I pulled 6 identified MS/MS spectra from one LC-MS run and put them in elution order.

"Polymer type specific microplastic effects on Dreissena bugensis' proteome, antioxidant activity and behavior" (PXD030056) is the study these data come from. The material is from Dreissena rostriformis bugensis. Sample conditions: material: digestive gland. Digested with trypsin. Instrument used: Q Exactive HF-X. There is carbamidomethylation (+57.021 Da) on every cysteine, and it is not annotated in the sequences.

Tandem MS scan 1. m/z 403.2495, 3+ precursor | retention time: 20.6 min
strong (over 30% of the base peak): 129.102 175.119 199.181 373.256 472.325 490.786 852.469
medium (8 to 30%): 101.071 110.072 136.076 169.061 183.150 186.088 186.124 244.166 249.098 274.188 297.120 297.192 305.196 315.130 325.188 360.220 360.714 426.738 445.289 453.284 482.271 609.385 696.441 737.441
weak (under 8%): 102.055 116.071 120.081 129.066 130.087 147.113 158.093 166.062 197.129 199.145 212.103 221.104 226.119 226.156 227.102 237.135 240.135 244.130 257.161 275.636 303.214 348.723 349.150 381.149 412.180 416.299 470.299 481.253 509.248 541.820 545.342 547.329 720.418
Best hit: LIKDQHVVVR with an M+1 precursor
Posterior probability: 99%
Share of listed intensity explained: 48%; Cleavages seen: 9 of 9
Peak identities: y1 = 175.119 | y2 = 274.188 | y3 = 373.256 | y4 = 472.325 | y5 = 609.385 | y5^2+ = 305.196 | y6 = 737.441 | y7 = 852.469 | y7^2+ = 426.738 | y8^2+ = 490.786 | y9^2+ = 547.329 | b4 = 470.299 | y1-NH3 = 158.093 | y2-NH3 = 257.161 | y6-NH3 = 720.418 | y6-NH3^2+ = 360.714 | y8-NH3^2+ = 482.271 | a2 = 199.181 | internal-VV = 199.145 | internal-HV = 237.135 | internal-KD = 244.130 | internal-DQH = 381.149 | internal-KDQH = 509.248 | Q immonium = 101.071 | H immonium = 110.072

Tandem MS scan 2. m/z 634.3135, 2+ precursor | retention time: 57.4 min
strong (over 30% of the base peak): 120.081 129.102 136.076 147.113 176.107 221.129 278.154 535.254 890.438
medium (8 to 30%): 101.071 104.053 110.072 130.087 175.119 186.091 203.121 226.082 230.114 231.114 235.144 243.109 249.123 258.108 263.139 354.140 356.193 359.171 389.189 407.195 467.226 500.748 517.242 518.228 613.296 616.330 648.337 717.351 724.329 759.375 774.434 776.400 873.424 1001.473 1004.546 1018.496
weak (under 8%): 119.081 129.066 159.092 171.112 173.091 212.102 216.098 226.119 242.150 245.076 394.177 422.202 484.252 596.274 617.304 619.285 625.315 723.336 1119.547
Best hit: FTQNQIQEMK with an M+1 precursor
Posterior probability: 99%
Share of listed intensity explained: 68%; Cleavages seen: 9 of 9
Peak identities: y1 = 147.113 | y2 = 278.154 | y3 = 407.195 | y4 = 535.254 | y5 = 648.337 | y6 = 776.400 | y7 = 890.438 | y8 = 1018.496 | y9 = 1119.547 | b2 = 249.123 | b5 = 619.285 | y1-H2O = 129.102 | y1-NH3 = 130.087 | y3-H2O = 389.189 | y4-H2O = 517.242 | y4-NH3 = 518.228 | y6-NH3 = 759.375 | y8-NH3 = 1001.473 | y8-H2O^2+ = 500.748 | b2-H2O = 231.114 | b3-H2O = 359.171 | a2 = 221.129 | internal-TQ-H2O = 212.102 | internal-TQ = 230.114 | internal-QI = 242.150 | internal-QN = 243.109 | internal-QE = 258.108 | internal-NQI = 356.193 | internal-QNQI = 484.252 | Q immonium = 101.071 | M immonium = 104.053 | F immonium = 120.081

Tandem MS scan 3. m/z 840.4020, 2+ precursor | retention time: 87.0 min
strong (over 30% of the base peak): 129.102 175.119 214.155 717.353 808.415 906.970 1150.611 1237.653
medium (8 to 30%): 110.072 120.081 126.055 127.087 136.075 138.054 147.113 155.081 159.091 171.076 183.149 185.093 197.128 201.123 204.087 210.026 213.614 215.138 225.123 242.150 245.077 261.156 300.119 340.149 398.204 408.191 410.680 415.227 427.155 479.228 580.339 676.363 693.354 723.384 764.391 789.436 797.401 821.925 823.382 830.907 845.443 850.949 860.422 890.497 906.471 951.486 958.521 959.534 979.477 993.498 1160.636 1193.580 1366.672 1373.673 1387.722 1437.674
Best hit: QIDEAEEVATIAM(ox)NK with an M+2 precursor
Posterior probability: 95%
Could also be: Q(deam)IDEAEEVATIAM(ox)NK with an M+1 precursor - 5%
Deamidation and a 13C precursor both add about 1 Da.
Share of listed intensity explained: 20%; Cleavages seen: 7 of 14
Peak identities (first sequence): y1 = 147.113 | y2 = 261.156 | y3 = 408.191 | y4 = 479.228 | y6 = 693.354 | y7 = 764.391 | b2 = 242.150 | y1-H2O = 129.102 | y4-CH4SO = 415.227 | b2-NH3 = 225.123 | b3-NH3 = 340.149 | a2 = 214.155

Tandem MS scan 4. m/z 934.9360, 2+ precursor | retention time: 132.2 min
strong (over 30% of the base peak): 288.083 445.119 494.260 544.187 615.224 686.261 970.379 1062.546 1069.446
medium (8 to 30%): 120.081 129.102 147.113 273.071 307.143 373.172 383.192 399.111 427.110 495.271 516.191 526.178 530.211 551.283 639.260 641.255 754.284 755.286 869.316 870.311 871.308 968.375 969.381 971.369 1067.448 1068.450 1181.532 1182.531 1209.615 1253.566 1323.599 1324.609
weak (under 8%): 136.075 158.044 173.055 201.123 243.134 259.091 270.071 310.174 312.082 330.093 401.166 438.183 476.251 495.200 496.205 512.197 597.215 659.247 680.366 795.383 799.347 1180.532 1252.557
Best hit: N(deam)GDIEEFPGLDSVPSYK with an M+1 precursor
Posterior probability: 90%
Share of listed intensity explained: 32%; Cleavages seen: 11 of 16
Peak identities: y1 = 147.113 | y2 = 310.174 | y4 = 494.260 | y6 = 680.366 | y7 = 795.383 | y10 = 1062.546 | y11 = 1209.615 | b2 = 173.055 | b3 = 288.083 | b4 = 401.166 | b5 = 530.211 | b6 = 659.247 | y1-H2O = 129.102 | y4-H2O = 476.251 | b3-H2O = 270.071 | b5-H2O = 512.197 | a4 = 373.172 | internal-PGLD = 383.192 | F immonium = 120.081 | Y immonium = 136.075

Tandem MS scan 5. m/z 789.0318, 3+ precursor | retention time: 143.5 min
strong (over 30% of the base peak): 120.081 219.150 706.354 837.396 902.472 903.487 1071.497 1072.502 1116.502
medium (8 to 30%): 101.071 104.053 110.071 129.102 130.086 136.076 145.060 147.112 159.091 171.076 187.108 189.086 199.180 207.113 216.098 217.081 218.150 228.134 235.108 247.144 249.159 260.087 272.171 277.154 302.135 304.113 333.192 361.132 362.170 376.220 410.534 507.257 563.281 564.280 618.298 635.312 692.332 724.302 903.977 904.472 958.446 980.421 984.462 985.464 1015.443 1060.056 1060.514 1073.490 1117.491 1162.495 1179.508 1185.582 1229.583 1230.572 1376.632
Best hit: YIGTQGGGMDQAISFMAQMGTAK with an M+2 precursor
Posterior probability: 99%
Share of listed intensity explained: 48%; Cleavages seen: 14 of 22
Peak identities: y1 = 147.112 | y2 = 218.150 | y4 = 376.220 | y5 = 507.257 | y6 = 635.312 | y7 = 706.354 | y8 = 837.396 | y9 = 984.462 | y10 = 1071.497 | y13^2+ = 692.332 | y20^2+ = 1015.443 | b2 = 277.154 | b5 = 563.281 | b10 = 980.421 | b12 = 1179.508 | y1-H2O = 129.102 | y1-NH3 = 130.086 | y6-NH3 = 618.298 | b12-NH3 = 1162.495 | a2 = 249.159 | Q immonium = 101.071 | M immonium = 104.053 | F immonium = 120.081 | Y immonium = 136.076 | b5 13C = 564.280 | y9 13C = 985.464 | y10 13C = 1072.502

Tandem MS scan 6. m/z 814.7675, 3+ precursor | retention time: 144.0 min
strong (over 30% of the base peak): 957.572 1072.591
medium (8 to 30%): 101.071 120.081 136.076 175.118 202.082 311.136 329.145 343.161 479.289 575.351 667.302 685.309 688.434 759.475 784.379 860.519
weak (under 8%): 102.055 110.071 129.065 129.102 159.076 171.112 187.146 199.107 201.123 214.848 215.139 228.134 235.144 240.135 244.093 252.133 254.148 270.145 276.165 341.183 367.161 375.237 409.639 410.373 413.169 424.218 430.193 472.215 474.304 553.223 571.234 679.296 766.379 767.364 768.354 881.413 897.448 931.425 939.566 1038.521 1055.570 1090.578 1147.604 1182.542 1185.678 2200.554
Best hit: EAQLNEVLSASNLDPTALTVVTR with an M+1 precursor
Posterior probability: 98%
Share of listed intensity explained: 75%; Cleavages seen: 14 of 22
Peak identities: y1 = 175.118 | y2 = 276.165 | y3 = 375.237 | y4 = 474.304 | y5 = 575.351 | y6 = 688.434 | y7 = 759.475 | y8 = 860.519 | y9 = 957.572 | y9^2+ = 479.289 | y10 = 1072.591 | y11 = 1185.678 | b3 = 329.145 | b6 = 685.309 | b7 = 784.379 | y9-H2O = 939.566 | y10-NH3 = 1055.570 | y22-H2O^2+ = 1147.604 | b3-H2O = 311.136 | b4-H2O = 424.218 | b6-H2O = 667.302 | b7-H2O = 766.379 | b7-NH3 = 767.364 | b10-NH3 = 1038.521 | a1 = 102.055 | internal-SA = 159.076 | internal-PT-CO = 171.112 | internal-LT-CO = 187.146 | internal-PT = 199.107 | internal-LS = 201.123 | internal-SN = 202.082 | internal-LT = 215.139 | internal-LN = 228.134 | internal-NE = 244.093 | internal-PTA-H2O = 252.133 | internal-PTA = 270.145 | internal-NEV = 343.161 | internal-SNLD = 430.193 | Q immonium = 101.071